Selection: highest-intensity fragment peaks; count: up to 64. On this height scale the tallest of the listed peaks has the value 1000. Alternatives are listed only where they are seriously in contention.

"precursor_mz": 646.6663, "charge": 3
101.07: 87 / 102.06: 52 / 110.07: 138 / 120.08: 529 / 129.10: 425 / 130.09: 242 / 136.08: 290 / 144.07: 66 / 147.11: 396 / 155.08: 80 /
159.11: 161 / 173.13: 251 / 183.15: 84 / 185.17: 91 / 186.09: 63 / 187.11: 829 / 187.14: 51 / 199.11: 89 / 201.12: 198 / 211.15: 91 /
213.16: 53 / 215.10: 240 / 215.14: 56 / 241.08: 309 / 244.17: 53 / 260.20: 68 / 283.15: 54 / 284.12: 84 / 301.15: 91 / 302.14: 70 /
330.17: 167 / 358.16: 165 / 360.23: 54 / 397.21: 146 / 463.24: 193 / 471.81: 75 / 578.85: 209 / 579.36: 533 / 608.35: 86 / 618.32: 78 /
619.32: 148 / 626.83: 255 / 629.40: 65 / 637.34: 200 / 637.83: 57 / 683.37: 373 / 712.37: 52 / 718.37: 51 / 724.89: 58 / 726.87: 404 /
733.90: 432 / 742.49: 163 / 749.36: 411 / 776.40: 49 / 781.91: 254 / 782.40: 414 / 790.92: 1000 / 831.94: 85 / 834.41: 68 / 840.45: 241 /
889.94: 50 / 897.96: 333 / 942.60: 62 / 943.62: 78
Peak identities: y(1)+ +K (147.11); y(3)+ +GR (360.23); y(5)+ +EE (618.32); y(6)+ +M (749.36); y(10)++ (626.83); y(11)++ +L (683.37); y(12)++ +T (733.90); y(13)++ +N (790.92); y(14)++ +V (840.45); y(15)++ +D (897.96); b(1)+ +[+42.0106]-T (144.07); b(3)+ +DV (358.16); y(1)-H2O+ (129.10); y(1)-NH3+ (130.09); y(5)-NH3++ (301.15); y(12)-H2O++ (724.89); y(13)-H2O++ (781.91); y(13)-NH3++ (782.40); y(14)-NH3++ (831.94); b(2)-H2O+ (241.08); b(8)-H2O++ (463.24); a(3)+ (330.17); internal DV-CO (187.11); internal TL-CO (187.14); internal DV (215.10); internal TL (215.14); immonium E (102.06); immonium F (120.08)
Call: [+42.0106]-TDVNTLTRFVMEEGRK, 99%
Modifications: acetylation on the N-terminus | Formula: C82H136N24O28S | Calculated mass: 1936.9677 Da | Precursor mass error: +4.9 ppm | Matched intensity: 63% | Bonds covered: 10 of 15 | From protein: Fructose-1,6-bisphosphatase 1 (FBP1, P09467) | Species: Homo sapiens | Measured neutral mass: 1936.977 Da | Residues the ladder does not order: T7-V10, G14-R15

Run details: This sample is of Homo sapiens origin. Experimental condition: method: Q Exactive, LC-MS/MS. Fragmentation technique: HCD.